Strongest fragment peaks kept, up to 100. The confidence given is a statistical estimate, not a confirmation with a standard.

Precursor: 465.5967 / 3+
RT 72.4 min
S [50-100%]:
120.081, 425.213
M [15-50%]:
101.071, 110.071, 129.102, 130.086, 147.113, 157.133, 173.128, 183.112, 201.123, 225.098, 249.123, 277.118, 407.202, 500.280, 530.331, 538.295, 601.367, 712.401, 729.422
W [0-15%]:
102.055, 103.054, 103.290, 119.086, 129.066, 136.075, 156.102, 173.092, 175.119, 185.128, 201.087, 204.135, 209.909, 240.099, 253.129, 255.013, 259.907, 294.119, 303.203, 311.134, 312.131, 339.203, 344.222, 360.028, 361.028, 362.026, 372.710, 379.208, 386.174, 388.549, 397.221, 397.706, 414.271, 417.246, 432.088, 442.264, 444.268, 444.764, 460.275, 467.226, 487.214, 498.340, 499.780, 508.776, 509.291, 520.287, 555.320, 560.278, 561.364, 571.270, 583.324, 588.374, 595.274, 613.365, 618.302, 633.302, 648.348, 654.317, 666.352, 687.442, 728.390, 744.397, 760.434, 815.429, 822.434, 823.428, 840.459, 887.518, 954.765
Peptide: HSSIIQQALNGVK
Confidence: high, 99%
Modifications: none
Calculated mass: 1393.7678 Da
Mass error: +0.4 ppm
Explained intensity: 41%
Bond coverage: 10 of 12
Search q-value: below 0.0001
Source protein: Squalene-hopene cyclase (BATR1942_08330, A0ABM5LXG9)
Measured neutral mass: 1393.768 Da
Fragment matches:
* 425.21 = b4
* 129.10 = y1-H2O
* 147.11 = y1
* 538.30 = b5
* 101.07 = imm Q
* 407.20 = b4-H2O
* 130.09 = y1-NH3
* 601.37 = y6
* 110.07 = imm H
* 530.33 = y5
* 729.42 = y7
* 225.10 = b2
* 712.40 = y7-NH3
* 397.22 = a4
* 417.25 = y4
* 840.46 = y8-NH3
* 520.29 = b5-H2O
* 303.20 = y3
* 312.13 = b3
* 666.35 = b6
* 294.12 = b3-H2O
* 442.26 = internal SIIQ
* 648.35 = b6-H2O
* 397.71 = b7^2+
Another precursor seems to contribute: EVFEAEVKDVVK/3 at m/z 464.59, with y4 460.28, y5 588.37, y6 687.44, y8 887.52

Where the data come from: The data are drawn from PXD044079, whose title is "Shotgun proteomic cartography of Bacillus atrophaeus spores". The sample is from Bacillus atrophaeus ATCC 9372. The sample: strain: ATCC 9372; material: spores; extract: SDS-PAGE single band, trypsin digest. Protease: trypsin. MS instrument: Q Exactive HF.